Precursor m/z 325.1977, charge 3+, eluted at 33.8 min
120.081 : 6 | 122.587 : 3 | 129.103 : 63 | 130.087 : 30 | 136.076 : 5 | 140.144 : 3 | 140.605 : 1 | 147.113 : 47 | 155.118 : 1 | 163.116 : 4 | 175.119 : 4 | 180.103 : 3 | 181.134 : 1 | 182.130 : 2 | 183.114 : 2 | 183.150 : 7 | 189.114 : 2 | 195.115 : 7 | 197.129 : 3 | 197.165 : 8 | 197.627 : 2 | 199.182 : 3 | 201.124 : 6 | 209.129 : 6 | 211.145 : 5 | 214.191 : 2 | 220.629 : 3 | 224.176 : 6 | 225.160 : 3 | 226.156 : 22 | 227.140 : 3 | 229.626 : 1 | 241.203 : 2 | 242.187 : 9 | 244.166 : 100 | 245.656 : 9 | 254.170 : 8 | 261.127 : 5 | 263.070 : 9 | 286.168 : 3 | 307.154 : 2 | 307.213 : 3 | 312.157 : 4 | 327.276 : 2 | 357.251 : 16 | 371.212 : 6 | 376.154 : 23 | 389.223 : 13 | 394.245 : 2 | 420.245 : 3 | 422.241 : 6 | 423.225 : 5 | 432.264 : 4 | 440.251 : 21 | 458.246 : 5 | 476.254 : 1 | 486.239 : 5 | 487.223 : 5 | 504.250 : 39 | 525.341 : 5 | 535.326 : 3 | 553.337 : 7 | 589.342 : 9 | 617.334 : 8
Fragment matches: 122.59 [y2^2], 129.10 [y1-H2O], 130.09 [y1-NH3], 147.11 [y1], 183.15 [internal-LP-CO], 195.12 [b3^2], 211.15 [internal-LP], 214.19 [a2], 224.18 [b2-H2O], 225.16 [b2-NH3], 226.16 [y2-H2O], 227.14 [y2-NH3], 242.19 [b2], 244.17 [y2], 261.13 [internal-LM[Oxidation]], 263.07 [internal-M[Oxidation]D], 357.25 [y3], 371.21 [b3-H2O], 376.15 [internal-LM[Oxidation]D], 389.22 [b3], 440.25 [b4-CH4SO], 476.25 [a4], 486.24 [b4-H2O], 487.22 [b4-NH3], 504.25 [b4], 553.34 [b5-CH4SO], 589.34 [a5], 617.33 [b5]
Likeliest peptide: KLM[Oxidation]DLLPK, probability 99%
Error: +3.6 ppm
Explained intensity: 78%
Cleavages seen: 6 of 7
Protein match: Cleavage and polyadenylation specificity factor subunit 6 (CPSF6, Q16630)
Position in protein: 139-146

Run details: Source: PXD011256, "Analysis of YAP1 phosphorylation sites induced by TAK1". Sample organism: Homo sapiens. Anti-Flag immunoprecipitation of YAP from transfected HEK293T cells, trypsin digestion 16 h, C18 ZipTip desalting; nano-LC (Easy nLC, 12 cm C18 1.9 µm column) on LTQ Orbitrap Elite; label-free phosphosite quantitation by extracted ion chromatograms. Recorded for this sample: strain: HEK293T; material: cells; genotype: Flag-YAP with HA-TAK1 overexpression; extract: anti-Flag immunoprecipitate (YAP). Proteins were proteolysed with trypsin. Setup: LTQ Orbitrap Elite, HCD.